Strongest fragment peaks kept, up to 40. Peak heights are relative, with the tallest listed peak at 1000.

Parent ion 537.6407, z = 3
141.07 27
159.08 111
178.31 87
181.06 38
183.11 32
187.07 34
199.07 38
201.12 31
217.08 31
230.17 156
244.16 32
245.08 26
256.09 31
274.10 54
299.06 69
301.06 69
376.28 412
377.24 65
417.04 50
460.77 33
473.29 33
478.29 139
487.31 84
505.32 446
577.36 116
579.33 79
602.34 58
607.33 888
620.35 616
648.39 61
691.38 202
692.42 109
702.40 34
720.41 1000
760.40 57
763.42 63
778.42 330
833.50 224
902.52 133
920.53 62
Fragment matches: {"376.28": "y1 +K(+229.16)", "505.32": "y2 +E", "620.35": "y3 +D", "691.38": "y4 +A", "778.42": "y5 +S", "377.24": "b1 +(+229.16)-F", "478.29": "b2 +T", "607.33": "b3 +E", "720.41": "b4 +L", "833.50": "b5 +L", "920.53": "b6 +S", "487.31": "y2-H2O", "244.16": "y2-H2O(2+)", "602.34": "y3-H2O", "760.40": "y5-H2O", "702.40": "b4-H2O", "902.52": "b6-H2O", "579.33": "a3", "692.42": "a4", "141.07": "int SA-H2O", "159.08": "int SA", "183.11": "int LS-H2O", "187.07": "int AD", "201.12": "int LS", "217.08": "int DE-CO", "245.08": "int DE", "256.09": "int SAD-H2O", "274.10": "int SAD", "230.17": "whole tag"}
Ranking: {"(+229.16)-FTELLSADEK(+229.16)": "99%"}
Formula: C67[13C]8H121N13[15N]2O23 | Theoretical neutral mass: 1609.8969 Da | Share of listed intensity explained: 89% | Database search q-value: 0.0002 | Stretches of unproven order: none

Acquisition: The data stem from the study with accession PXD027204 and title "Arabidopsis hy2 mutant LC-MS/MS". Biological source: Arabidopsis thaliana. Recorded for this sample: strain: Col-4; material: seedlings; genotype: wild type; medium: half-strength Murashige and Skoog, 1% sucrose, agar; fraction: 5. Enzyme: trypsin. Note that the data were acquired on Orbitrap Fusion Lumos with HCD fragmentation.